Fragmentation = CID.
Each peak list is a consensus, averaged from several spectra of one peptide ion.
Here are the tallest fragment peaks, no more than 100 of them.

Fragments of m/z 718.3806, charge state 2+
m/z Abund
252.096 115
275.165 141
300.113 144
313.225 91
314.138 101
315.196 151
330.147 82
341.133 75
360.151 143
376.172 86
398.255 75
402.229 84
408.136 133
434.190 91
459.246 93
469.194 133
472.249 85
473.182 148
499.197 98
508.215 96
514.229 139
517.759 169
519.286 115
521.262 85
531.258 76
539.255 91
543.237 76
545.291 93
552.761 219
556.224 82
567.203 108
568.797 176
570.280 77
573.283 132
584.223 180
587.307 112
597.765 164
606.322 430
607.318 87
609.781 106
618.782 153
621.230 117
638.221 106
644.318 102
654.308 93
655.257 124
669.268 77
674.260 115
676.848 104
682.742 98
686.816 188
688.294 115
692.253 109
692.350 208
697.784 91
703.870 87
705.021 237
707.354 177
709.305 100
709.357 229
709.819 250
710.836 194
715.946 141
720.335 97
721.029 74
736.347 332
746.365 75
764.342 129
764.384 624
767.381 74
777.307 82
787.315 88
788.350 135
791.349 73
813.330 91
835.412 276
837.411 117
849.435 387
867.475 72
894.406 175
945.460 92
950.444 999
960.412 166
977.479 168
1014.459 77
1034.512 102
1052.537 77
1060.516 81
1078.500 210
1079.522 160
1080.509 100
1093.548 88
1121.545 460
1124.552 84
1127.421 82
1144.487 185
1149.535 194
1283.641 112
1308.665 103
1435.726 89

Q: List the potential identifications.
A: RIDSTYIQGSPAK
Probability: 99%

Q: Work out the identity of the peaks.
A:
315.196	y3
402.229	y4
459.246	y5
472.249	b4
517.759	b9^2
545.291	a5
552.761	b10-NH3^2
570.280	y6-NH3
573.283	b5
587.307	y6
709.357	prec-H2O^2
736.347	b6
849.435	b7
977.479	b8
1034.512	b9
1093.548	a10
1121.545	b10
1149.535	y11-NH3
1435.726	prec

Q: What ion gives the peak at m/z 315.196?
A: m/z 315.196 is labelled y3, which refers to the last 3 residues (PAK), charge 1+.